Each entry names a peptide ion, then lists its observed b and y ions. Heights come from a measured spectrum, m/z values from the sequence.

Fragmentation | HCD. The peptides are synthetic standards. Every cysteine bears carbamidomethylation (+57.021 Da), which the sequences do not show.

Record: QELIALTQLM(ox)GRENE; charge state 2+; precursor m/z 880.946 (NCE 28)
```text
148.060; 30 [y1]
258.108; 56 [b2]
371.193; 89 [b3]
484.277; 28 [b4]
555.314; 28 [b5]
604.269; 36 [y5]
751.304; 20 [y6]
807.419; 15 [b14++]
864.388; 42 [y7]
992.447; 26 [y8]
1093.494; 98 [y9]
1206.578; 48 [y10]
1277.615; 100 [y11]
1390.699; 31 [y12]
```

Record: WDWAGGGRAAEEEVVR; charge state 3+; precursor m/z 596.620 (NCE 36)
```text
175.119; 23 [y1]
274.187; 1 [y2]
302.114; 13 [b2]
373.256; 8 [y3]
488.193; 3 [b3]
502.298; 8 [y4]
558.294; 1 [y10++]
586.805; 8 [y11++]
615.315; 67 [y12++]
631.341; 9 [y5]
650.834; 100 [y13++]
743.873; 76 [y14++]
760.384; 6 [y6]
801.387; 37 [y15++]
831.421; 10 [y7]
902.458; 12 [y8]
957.433; 1 [b9]
```

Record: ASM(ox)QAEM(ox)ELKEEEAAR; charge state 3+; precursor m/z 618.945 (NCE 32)
```text
159.076; 16 [b2]
175.119; 15 [y1]
246.156; 3 [y2]
306.112; 7 [b3]
317.193; 16 [y3]
416.712; 23 [y7++]
434.170; 5 [b4]
446.236; 16 [y4]
473.254; 21 [y8++]
505.208; 3 [b5]
537.775; 5 [y9++]
575.278; 30 [y5]
611.293; 26 [y10++]
675.814; 52 [y11++]
704.321; 60 [y6]
711.332; 100 [y12++]
775.362; 70 [y13++]
832.416; 45 [y7]
848.879; 22 [y14++]
892.396; 6 [y15++]
945.500; 16 [y8]
1074.543; 10 [y9]
```

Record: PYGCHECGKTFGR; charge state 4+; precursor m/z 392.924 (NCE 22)
```text
175.119; 2 [y1]
190.108; 2 [y3++]
232.140; 11 [y2]
240.632; 8 [y4++]
261.123; 4 [b2]
308.121; 5 [b5++]
333.190; 2 [y6++]
363.813; 3 [b9+++]
364.507; 5 [y9+++]
372.642; 4 [b6++]
379.209; 25 [y3]
397.495; 6 [b10+++]
413.205; 11 [y7++]
417.850; 5 [y10+++]
436.857; 47 [y11+++]
452.657; 2 [b7++]
477.727; 12 [y8++]
478.175; 1 [b4]
480.257; 19 [y4]
481.168; 4 [b8++]
491.212; 100 [y12+++]
545.216; 16 [b9++]
546.256; 11 [y9++]
595.740; 1 [b10++]
615.234; 1 [b5]
626.271; 4 [y10++]
654.782; 11 [y11++]
665.373; 2 [y6]
744.277; 1 [b6]
961.329; 1 [b8]
```

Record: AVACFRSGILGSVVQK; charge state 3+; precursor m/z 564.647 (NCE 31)
```text
147.113; 12 [y1]
171.113; 31 [b2]
242.150; 10 [b3]
275.171; 11 [y2]
365.727; 1 [y7++]
374.240; 10 [y3]
402.181; 1 [b4]
473.308; 2 [y4]
481.747; 1 [b9++]
494.295; 2 [y10++]
560.340; 4 [y5]
566.800; 1 [b11++]
572.346; 3 [y11++]
617.362; 24 [y6]
645.880; 13 [y12++]
705.350; 1 [b6]
709.385; 1 [b14++]
725.895; 32 [y13++]
730.446; 11 [y7]
761.414; 100 [y14++]
792.382; 7 [b7]
810.948; 4 [y15++]
849.404; 6 [b8]
962.488; 10 [b9]
987.583; 1 [y10]
```

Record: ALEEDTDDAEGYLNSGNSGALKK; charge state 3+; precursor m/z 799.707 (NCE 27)
```text
147.113; 6 [y1]
185.128; 100 [b2]
275.208; 7 [y2]
314.171; 26 [b3]
388.292; 4 [y3]
431.243; 4 [y9++]
443.214; 7 [b4]
459.329; 2 [y4]
488.265; 8 [y10++]
516.350; 5 [y5]
544.807; 7 [y11++]
558.241; 4 [b5]
603.382; 6 [y6]
626.338; 4 [y12++]
654.849; 18 [y13++]
659.288; 3 [b6]
717.425; 2 [y7]
719.370; 15 [y14++]
754.889; 25 [y15++]
774.447; 11 [y8]
812.402; 31 [y16++]
861.479; 17 [y9]
869.916; 47 [y17++]
920.440; 47 [y18++]
960.379; 1 [b9]
975.522; 30 [y10]
977.953; 65 [y19++]
1042.474; 79 [y20++]
1088.606; 21 [y11]
1089.422; 6 [b10]
1106.996; 94 [y21++]
1146.443; 4 [b11]
1163.538; 3 [y22++]
1251.669; 4 [y12]
1308.691; 19 [y13]
1437.733; 6 [y14]
1508.770; 3 [y15]
```